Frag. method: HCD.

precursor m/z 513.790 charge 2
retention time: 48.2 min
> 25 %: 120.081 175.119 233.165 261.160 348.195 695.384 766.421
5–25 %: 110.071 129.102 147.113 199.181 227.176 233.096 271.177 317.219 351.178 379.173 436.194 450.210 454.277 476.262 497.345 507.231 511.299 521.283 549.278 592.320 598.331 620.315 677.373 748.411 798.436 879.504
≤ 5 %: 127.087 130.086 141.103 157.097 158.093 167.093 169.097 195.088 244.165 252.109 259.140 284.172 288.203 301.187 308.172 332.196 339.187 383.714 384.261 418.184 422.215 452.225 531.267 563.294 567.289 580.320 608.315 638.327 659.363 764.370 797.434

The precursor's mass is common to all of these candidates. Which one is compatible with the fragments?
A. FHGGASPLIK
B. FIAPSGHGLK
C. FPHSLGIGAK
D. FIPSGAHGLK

Chosen: B (FIAPSGHGLK). b and y ion matches: 2 for A, 12 for B, 2 for C and 7 for D.

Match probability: 99%
Annotated peaks: 147.113 [y1]; 317.219 [y3]; 454.277 [y4]; 511.299 [y5]; 598.331 [y6]; 695.384 [y7]; 348.195 [y7++]; 766.421 [y8]; 383.714 [y8++]; 879.504 [y9]; 261.160 [b2]; 332.196 [b3]; 129.102 [y1-H2O]; 130.086 [y1-NH3]; 580.320 [y6-H2O]; 677.373 [y7-H2O]; 339.187 [y7-H2O++]; 748.411 [y8-H2O]; 233.165 [a2]; 141.103 [internal-AP-CO]; 167.093 [internal-GH-CO]; 169.097 [internal-AP]; 195.088 [internal-GH]; 252.109 [internal-GHG]; 308.172 [internal-HGL]; 379.173 [internal-PSGH]; 436.194 [internal-PSGHG]; 549.278 [internal-PSGHGL]; 110.071 [H immonium]; 120.081 [F immonium]